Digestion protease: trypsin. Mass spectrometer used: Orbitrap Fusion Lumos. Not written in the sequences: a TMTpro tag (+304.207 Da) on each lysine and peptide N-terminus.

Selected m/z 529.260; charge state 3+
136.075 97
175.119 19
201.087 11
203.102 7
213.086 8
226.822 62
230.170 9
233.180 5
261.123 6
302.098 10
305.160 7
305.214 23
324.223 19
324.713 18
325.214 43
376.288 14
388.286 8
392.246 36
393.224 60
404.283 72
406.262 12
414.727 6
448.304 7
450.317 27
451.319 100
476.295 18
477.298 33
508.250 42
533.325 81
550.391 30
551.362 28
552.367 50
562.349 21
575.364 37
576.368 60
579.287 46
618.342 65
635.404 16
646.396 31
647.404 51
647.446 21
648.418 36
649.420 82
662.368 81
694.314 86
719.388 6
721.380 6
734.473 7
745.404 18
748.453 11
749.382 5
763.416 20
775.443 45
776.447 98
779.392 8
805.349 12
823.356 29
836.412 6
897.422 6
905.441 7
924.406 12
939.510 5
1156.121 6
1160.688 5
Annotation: 175.12 [y1], 393.22 [y3], 508.25 [y4], 579.29 [y5], 694.31 [y6], 823.36 [y7], 924.41 [y8], 404.28 [b1], 533.33 [b2], 662.37 [b3], 763.42 [b4], 305.16 [y2-NH3], 805.35 [y7-H2O], 745.40 [b4-H2O], 376.29 [a1], 302.10 [internal DAD], 305.21 [intact tag]
Call: VEETEDADAFR 0.99
Modifications: only the fixed ones
Molecular formula: C61[13C]7H105N15[15N]2O26
Calculated mass: 1584.7592 Da
Bond coverage: 9 of 10
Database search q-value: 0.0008
Order not fixed by the main ion series: A9-F10